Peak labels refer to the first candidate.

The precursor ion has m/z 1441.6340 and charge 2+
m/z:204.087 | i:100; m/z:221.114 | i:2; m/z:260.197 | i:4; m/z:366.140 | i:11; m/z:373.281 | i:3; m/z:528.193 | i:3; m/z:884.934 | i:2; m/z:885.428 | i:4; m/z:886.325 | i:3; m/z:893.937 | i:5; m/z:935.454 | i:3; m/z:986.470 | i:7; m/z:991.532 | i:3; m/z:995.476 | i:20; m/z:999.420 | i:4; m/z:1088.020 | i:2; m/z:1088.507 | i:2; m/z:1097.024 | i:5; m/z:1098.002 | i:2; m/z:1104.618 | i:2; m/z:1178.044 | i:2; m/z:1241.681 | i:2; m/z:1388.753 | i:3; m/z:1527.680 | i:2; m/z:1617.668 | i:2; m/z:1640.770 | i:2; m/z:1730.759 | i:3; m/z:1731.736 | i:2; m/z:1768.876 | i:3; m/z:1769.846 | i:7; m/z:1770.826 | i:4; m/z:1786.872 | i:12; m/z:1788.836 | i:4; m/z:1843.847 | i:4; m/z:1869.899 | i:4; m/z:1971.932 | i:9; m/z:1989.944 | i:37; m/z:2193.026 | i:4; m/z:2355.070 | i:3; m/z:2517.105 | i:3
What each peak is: y2 +LK 260.197 | y3 +L 373.281 | b7 886.325 | b8 +L 999.420 | b13 1527.680 | b14 +L 1640.770 | HexNAc 204.087 | HexHexNAc 366.140 | Hex2HexNAc 528.193 | Y0++ 893.937 | Y1++ 995.476 | Y2++ 1097.024 | Y3++ 1178.044 | Y0 1786.872 | Y1 1989.944 | Y2 2193.026 | Y3 2355.070 | Y4 2517.105
Possible identities:
1. ENNEDFHLN[Glycan:HexNAc3Hex3]ATELLK: strong
Molecular formula: C119H188N24O58; Monoisotopic mass: 2881.2499 Da; Precursor mass error: +1.2 ppm; Neutral mass: 2881.253 Da; Residues whose order the peaks leave open: E1-H7, N9-E12

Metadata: The biological source of the sample is Bombyx mori. The sample: material: whole animal; time: egg, freshly laid (white); stage: egg. The digestion used trypsin. The fragmentation method was HCD, and the measurements were made on Orbitrap Exploris 480.